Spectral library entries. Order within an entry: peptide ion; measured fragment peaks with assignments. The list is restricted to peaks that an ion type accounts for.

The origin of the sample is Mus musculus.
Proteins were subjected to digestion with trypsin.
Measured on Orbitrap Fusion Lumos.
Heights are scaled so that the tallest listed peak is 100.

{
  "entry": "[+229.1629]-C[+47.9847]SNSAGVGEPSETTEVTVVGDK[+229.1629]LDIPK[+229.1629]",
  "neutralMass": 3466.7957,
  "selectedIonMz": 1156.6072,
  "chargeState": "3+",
  "mz": [230.170, 296.124, 314.134, 376.275, 381.164, 415.182, 468.196, 473.328, 554.244, 564.228, 582.239, 586.411, 641.276, 645.272, 651.260, 669.270, 672.418, 701.439, 721.952, 722.297, 723.285, 771.485, 780.303, 797.328, 814.523, 822.010, 868.402, 896.397, 1037.112, 1171.780, 1185.171, 1193.675, 1286.706, 1343.826, 1442.893],
  "intensity": [52.0, 7.9, 9.0, 22.2, 63.2, 10.3, 17.7, 100.0, 19.1, 13.0, 38.4, 34.2, 6.3, 9.0, 50.6, 36.8, 15.8, 8.3, 11.2, 28.2, 5.6, 5.4, 16.0, 21.0, 4.7, 13.9, 5.0, 5.6, 8.2, 10.2, 6.5, 19.1, 8.2, 17.3, 10.7],
  "assignment": ["whole tag", "int EPS-H2O", "int EPS", "y1", "b1", "int PSET", "b2", "y2", "a3", "b3-H2O", "b3", "y3", "a4", "int PSETTE", "b4-H2O", "b4", "y8^2", "y4", "y9^2", "b5-H2O", "b5-NH3", "y10^2", "b6-NH3", "b6", "y5", "y11^2", "a7", "b7", "y15^2", "y6", "y18-NH3^2", "y18^2", "y20^2", "y8", "y9"]
}
Probability: 90%

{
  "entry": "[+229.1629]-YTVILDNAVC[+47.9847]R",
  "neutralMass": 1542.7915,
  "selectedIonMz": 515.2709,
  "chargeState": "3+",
  "mz": [158.092, 175.119, 201.123, 229.118, 230.077, 230.170, 326.113, 365.239, 393.233, 425.181, 466.287, 476.271, 494.281, 496.218, 565.355, 575.339, 593.234, 593.349, 610.261, 678.438, 706.433, 708.262, 725.288, 819.516, 838.371, 934.543],
  "intensity": [2.7, 67.9, 2.5, 3.2, 2.3, 16.5, 61.0, 2.0, 10.2, 17.4, 3.9, 8.3, 47.0, 9.2, 15.7, 11.4, 3.3, 100.0, 5.7, 5.6, 55.9, 3.8, 5.1, 3.4, 3.5, 5.8],
  "assignment": ["y1-NH3", "y1", "int TV", "int LD", "int DN", "whole tag", "y2", "a1", "b1", "y3", "a2", "b2-H2O", "b2", "y4", "a3", "b3-H2O", "y5-NH3", "b3", "y5", "a4", "b4", "y6-NH3", "y6", "b5", "y7", "b6"]
}
Probability: 90%